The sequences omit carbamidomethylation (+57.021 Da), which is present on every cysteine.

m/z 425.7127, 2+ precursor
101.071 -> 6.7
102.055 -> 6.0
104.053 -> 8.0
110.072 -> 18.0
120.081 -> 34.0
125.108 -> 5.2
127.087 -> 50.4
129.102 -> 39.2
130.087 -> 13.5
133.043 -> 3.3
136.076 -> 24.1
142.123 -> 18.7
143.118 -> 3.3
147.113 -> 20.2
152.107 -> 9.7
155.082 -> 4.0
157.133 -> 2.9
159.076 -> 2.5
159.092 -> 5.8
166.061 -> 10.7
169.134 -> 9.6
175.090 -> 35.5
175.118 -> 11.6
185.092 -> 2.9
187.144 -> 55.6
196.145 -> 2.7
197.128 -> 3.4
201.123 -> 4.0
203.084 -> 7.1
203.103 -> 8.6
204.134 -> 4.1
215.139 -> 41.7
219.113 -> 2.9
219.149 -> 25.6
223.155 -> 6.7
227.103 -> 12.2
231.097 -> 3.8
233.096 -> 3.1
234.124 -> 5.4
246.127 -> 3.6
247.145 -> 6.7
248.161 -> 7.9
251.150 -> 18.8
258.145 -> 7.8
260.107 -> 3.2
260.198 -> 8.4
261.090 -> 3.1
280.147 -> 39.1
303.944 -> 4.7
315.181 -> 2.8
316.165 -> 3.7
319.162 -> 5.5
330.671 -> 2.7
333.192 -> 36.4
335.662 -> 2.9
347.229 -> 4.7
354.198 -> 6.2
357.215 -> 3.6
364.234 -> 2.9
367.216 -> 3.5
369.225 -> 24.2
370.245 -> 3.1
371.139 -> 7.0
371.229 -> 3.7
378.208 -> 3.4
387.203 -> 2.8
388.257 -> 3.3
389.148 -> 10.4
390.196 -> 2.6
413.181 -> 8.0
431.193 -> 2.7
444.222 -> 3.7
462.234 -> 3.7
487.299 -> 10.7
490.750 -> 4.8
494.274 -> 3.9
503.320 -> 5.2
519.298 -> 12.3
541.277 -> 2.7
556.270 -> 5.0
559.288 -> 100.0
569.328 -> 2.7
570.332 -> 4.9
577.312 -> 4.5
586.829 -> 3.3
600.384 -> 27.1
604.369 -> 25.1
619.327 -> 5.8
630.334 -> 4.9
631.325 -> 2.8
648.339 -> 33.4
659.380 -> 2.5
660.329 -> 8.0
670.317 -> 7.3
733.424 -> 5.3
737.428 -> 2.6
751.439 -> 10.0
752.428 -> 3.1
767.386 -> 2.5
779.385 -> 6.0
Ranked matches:
  AMEMQIK | highly likely
Modified residues: none
Molecular formula: C35H63N9O11S2
Bonds covered: 6 of 6
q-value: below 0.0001
From protein: Serine/threonine-protein kinase TAO3 (Taok3, Q8BYC6)
Ion assignments: 129.102 [y(1)-18]; 175.090 [a(2)]; 648.339 [y(5)]; 147.113 [y(1)]; 130.087 [y(1)-17]; 519.298 [y(4)]; 260.198 [y(2)]; 104.053 [imm M]; 203.084 [b(2)]; 101.071 [imm Q]; 102.055 [imm E]; 779.385 [y(6)]; 630.334 [y(5)-18]; 371.229 [y(3)-17]; 316.165 [y(5)-17^2]; 388.257 [y(3)]; 370.245 [y(3)-18]; 390.196 [y(6)^2]

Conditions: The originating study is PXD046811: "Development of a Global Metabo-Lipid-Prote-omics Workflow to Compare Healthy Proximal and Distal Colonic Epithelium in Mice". The sample was taken from Mus musculus. Conditions of this sample: genotype: wild type; health: healthy. Digestion of the proteins employed trypsin. Note that the data were acquired on Q Exactive HF-X with HCD fragmentation.